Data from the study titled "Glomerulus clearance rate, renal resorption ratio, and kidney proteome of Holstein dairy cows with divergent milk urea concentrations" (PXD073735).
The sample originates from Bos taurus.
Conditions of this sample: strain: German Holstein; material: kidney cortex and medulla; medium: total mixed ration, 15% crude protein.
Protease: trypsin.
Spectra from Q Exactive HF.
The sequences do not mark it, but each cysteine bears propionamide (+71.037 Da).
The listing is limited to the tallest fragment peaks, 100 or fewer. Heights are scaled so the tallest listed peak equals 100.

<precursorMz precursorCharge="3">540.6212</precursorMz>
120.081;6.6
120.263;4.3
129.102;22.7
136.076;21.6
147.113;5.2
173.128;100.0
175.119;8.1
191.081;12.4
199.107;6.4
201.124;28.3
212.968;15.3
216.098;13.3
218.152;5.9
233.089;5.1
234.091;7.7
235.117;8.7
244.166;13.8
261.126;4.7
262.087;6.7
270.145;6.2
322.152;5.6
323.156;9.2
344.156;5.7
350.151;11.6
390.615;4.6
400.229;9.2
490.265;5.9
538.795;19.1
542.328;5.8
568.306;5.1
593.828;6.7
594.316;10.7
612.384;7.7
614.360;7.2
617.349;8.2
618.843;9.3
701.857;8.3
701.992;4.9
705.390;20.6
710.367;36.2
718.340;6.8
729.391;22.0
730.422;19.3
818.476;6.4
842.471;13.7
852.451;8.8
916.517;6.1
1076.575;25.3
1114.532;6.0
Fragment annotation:
175.119 → y1
400.229 → y4
614.360 → y6
729.391 → y7
842.471 → y8
490.265 → y9²⁺
1076.575 → y10
538.795 → y10²⁺
710.367 → y13²⁺
201.124 → b2
593.828 → y11-H2O²⁺
594.316 → y11-NH3²⁺
701.857 → y13-NH3²⁺
270.145 → b3-H2O
173.128 → a2
199.107 → internal TP
216.098 → internal SQ
235.117 → internal PH
344.156 → internal SQQ
Proposed peptides:
  TVSQQPHLDLTPAGR (0.99)
Mods: none | Elemental formula: C69H114N22O23 | Calculated mass: 1618.8427 Da | Precursor mass error: -0.6 ppm | Intensity explained: 55% | Backbone bonds with an ion: 8 of 14 | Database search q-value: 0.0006 | Protein's organism: Bos taurus